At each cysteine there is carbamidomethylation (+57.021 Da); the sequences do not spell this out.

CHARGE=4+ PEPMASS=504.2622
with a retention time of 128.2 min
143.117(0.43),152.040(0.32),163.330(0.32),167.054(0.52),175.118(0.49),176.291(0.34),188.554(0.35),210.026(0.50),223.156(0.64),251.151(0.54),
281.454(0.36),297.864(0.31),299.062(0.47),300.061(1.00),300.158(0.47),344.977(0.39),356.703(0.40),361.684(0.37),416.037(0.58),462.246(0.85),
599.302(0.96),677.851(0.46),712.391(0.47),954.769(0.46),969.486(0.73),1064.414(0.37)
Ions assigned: 175.118 is y1 | 462.246 is y3 | 599.302 is y4 | 300.158 is y4²⁺ | 712.391 is y5 | 356.703 is y5²⁺ | 969.486 is y8 | 251.151 is b2 | 223.156 is a2
What it could be:
1. HLYNKEFLDAALHWTR [highly likely]
Formula: C94H136N26O24
Intensity explained: 42%
Bond coverage: 6 of 15
Stretches of unproven order: H1-L2, Y3-L8, D9-A11, W14-T15

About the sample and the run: Species in the dataset: Leishmania tarentolae and Trypanosoma cruzi cruzi. The sample was digested using trypsin. The spectra were recorded on Q Exactive.